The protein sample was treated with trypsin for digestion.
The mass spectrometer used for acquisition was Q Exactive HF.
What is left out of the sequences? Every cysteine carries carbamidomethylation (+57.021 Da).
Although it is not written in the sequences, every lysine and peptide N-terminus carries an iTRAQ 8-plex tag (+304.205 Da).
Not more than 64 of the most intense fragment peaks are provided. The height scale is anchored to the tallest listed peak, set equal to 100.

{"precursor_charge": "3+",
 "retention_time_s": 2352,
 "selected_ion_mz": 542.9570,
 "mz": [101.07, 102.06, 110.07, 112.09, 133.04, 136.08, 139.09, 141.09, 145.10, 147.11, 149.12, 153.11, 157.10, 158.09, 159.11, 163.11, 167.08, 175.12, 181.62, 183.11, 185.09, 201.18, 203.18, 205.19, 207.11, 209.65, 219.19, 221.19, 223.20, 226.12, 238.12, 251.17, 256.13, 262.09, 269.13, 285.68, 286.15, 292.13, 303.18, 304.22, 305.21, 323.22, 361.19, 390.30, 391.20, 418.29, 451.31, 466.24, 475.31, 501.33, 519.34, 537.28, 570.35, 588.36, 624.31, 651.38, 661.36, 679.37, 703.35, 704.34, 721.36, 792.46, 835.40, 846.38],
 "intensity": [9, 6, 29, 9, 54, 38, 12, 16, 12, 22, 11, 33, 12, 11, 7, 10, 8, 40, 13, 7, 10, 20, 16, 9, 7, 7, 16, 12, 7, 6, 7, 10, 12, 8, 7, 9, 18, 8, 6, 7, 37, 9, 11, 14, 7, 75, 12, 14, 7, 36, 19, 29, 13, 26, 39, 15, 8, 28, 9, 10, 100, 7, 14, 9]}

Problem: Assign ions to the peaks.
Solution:
* 175.12 = y1 +R
* 303.18 = y2 +Q
* 466.24 = y3 +Y
* 537.28 = y4 +A
* 624.31 = y5 +S
* 721.36 = y6 +P
* 361.19 = y6 2+
* 835.40 = y7 +N
* 418.29 = b1 +I
* 519.34 = b2 +T
* 679.37 = b3 +C
* 792.46 = b4 +L
* 158.09 = y1-NH3
* 286.15 = y2-NH3
* 703.35 = y6-H2O
* 704.34 = y6-NH3
* 501.33 = b2-H2O
* 661.36 = b3-H2O
* 390.30 = a1
* 651.38 = a3
* 157.10 = int. PS-CO
* 167.08 = int. PS-H2O
* 185.09 = int. PS
* 238.12 = int. PSA-H2O
* 256.13 = int. PSA
* 262.09 = int. TC
* 292.13 = int. YQ
* 101.07 = immonium Q
* 112.09 = immonium R-NH3
* 133.04 = immonium C(cam)
* 136.08 = immonium Y

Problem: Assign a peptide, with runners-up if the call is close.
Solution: ITCLNPSAYQR
Match confidence: 0.99

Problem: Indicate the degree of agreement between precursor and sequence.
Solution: Calculation gives m/z 542.9574, hence an error of -0.7 ppm.

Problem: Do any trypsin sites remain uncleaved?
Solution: No.

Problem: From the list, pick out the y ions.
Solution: y1, y2, y3, y4, y5, y6 and y7.